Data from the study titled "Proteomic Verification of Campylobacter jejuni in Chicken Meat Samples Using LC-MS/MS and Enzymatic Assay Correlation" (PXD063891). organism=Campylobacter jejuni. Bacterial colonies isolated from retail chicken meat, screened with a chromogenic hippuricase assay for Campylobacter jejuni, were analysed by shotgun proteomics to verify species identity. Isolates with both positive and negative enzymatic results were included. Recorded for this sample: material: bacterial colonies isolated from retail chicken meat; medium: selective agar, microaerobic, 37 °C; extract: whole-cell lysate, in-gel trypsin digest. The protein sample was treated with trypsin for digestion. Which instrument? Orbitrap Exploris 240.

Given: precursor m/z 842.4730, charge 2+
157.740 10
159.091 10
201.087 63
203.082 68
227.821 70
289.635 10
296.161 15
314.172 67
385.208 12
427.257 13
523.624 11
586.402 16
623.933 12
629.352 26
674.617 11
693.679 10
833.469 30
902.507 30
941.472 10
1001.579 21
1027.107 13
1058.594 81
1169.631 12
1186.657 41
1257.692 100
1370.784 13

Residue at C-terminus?
That is lysine (K).

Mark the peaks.
586.402 y5; 902.507 y8 +NSD; 1001.579 y9 +V; 1058.594 y10 +G; 1186.657 y11 +Q; 1257.692 y12 +A; 629.352 y12(2+); 1370.784 y13 +I; 201.087 b2 +EA; 314.172 b3 +L; 427.257 b4 +I; 1169.631 y11-NH3; 296.161 b3-H2O; 833.469 parent-H2O(2+)

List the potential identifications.
1) EALIAQGVNSDRIAVK, probability 99%

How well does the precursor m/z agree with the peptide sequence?
-0.1 ppm, based on a calculated m/z of 842.4730.

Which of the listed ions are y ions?
y5, y8, y9, y10, y11, y12 and y13.

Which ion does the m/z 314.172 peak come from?
What appears at m/z 314.172 is b3, namely the first 3 residues (EAL), charge 1+.

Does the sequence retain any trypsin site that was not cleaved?
1 skipped, after R12.